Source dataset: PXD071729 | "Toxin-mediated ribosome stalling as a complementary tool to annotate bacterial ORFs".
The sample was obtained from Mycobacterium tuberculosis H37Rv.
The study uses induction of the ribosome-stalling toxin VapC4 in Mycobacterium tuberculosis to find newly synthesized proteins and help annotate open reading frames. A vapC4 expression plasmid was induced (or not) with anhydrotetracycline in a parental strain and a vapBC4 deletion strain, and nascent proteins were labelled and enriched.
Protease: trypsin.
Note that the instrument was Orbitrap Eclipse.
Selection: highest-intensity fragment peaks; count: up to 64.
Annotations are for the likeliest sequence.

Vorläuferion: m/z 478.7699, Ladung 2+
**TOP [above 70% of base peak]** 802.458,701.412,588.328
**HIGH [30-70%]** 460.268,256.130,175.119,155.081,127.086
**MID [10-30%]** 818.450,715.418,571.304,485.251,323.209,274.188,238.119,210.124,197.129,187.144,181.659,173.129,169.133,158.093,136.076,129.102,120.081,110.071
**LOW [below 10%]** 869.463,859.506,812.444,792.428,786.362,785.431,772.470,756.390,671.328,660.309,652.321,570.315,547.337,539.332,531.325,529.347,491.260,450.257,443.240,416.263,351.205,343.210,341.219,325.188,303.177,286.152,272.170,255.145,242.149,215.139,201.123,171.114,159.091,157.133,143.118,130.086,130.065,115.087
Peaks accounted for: a2 = 127.086 | b2 = 155.081 | y1-NH3 = 158.093 | immonium W = 159.091 | y1 = 175.119 | internal TL-CO = 187.144 | internal TL-H2O = 197.129 | internal TL = 215.139 | b3-H2O = 238.119 | internal LQ = 242.149 | b3 = 256.130 | y2 = 274.188 | y4-NH3++ = 286.152 | y5++ = 351.205 | y3-NH3 = 443.240 | y7++ = 450.257 | y3 = 460.268 | y4-H2O = 570.315 | y4-NH3 = 571.304 | y4 = 588.328 | y5 = 701.412 | y6-NH3 = 785.431 | y6 = 802.458
Candidate: GPTLQWVR (secure)
PTMs: none; Elemental formula: C44H69N13O11; Matched intensity: 63%; Bond coverage: 7 of 7; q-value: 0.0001; Taxon: Mycobacterium tuberculosis; Measured neutral mass: 955.525 Da; Order not shown by the fragments: none